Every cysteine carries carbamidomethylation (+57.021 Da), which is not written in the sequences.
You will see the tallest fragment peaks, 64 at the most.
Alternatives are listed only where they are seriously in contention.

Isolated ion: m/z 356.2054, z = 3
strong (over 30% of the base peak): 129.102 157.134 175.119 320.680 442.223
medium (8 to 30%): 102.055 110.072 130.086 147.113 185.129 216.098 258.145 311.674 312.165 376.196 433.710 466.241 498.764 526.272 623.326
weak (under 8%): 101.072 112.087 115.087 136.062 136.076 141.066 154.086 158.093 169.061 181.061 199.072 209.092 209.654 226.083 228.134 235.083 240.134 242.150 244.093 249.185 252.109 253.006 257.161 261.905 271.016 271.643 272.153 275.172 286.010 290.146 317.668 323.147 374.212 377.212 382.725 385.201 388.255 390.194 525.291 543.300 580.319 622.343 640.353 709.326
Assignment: ANHKDLLQK 90%
Monoisotopic mass: 1065.5931 Da
Error: +1.2 ppm
Matched intensity: 19%
Backbone bonds with an ion: 4 of 8
Observed mass: 1065.594 Da
Residues the ladder does not order: A1-H3, K4-L6
Fragment ions: 129.102 is y1-18; 110.072 is imm H; 130.086 is y1-17; 147.113 is y1; 258.145 is y2-17; 101.072 is imm Q; 257.161 is y2-18; 388.255 is y3; 169.061 is b2-17; 158.093 is a2; 275.172 is y2; 323.147 is b3

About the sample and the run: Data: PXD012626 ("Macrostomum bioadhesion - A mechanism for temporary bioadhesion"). In terms of species, the sample is from Macrostomum lignano. Sample details: strain: DV1. Proteolytic enzyme: trypsin. The mass spectrometer used was Q Exactive, with HCD as the fragmentation method.